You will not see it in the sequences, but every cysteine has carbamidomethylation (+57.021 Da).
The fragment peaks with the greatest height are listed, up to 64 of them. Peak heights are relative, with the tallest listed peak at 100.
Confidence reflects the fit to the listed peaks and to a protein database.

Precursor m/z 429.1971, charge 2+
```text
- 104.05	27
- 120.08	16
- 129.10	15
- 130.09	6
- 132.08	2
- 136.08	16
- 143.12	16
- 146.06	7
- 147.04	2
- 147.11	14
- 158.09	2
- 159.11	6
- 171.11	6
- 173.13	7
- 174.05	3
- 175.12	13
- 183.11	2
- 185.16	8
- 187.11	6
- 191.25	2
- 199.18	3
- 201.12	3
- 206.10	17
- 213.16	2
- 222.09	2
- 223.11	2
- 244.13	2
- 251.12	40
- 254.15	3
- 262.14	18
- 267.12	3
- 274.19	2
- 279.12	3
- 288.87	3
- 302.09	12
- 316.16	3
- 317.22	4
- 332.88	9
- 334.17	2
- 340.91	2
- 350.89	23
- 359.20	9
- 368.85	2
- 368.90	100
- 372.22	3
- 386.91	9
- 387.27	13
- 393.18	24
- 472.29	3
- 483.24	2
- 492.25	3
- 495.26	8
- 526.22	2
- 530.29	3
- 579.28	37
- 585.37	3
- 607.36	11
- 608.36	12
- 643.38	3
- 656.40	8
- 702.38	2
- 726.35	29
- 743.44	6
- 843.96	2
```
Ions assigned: imm(M) at 104.05 | imm(F) at 120.08 | y1-H2O at 129.10 | y1-NH3 at 130.09 | y1 at 147.11 | y2-H2O at 244.13 | a2 at 251.12 | y2 at 262.14 | b2 at 279.12 | int FSV-H2O at 316.16 | int FSV at 334.17 | y3 at 393.18 | y4 at 492.25 | y5 at 579.28 | y6 at 726.35
Candidate: MFSVMDK
Estimated probability: 99%
Alternative assignments: none found
Modified residues: none | Molecular formula: C37H60N8O11S2 | Monoisotopic mass: 856.3823 Da | Explained intensity: 38% | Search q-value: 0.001 | Protein: Transcriptional regulator (BSQ49_00880, A0A3Q8CWW5) | Position in protein: 63-69 | Species: Liquorilactobacillus hordei | Order not fixed by the main ion series: none

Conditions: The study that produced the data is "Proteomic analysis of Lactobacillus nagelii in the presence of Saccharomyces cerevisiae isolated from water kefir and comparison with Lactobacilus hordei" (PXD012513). Sample conditions: organism: Liquorilactobacillus hordei; strain: TMW 1.1822; material: whole culture cells; treatment: none (single culture); time: 10 hour; medium: water kefir medium. The protease used was trypsin. MS instrument: Q Exactive HF | fragmentation: HCD.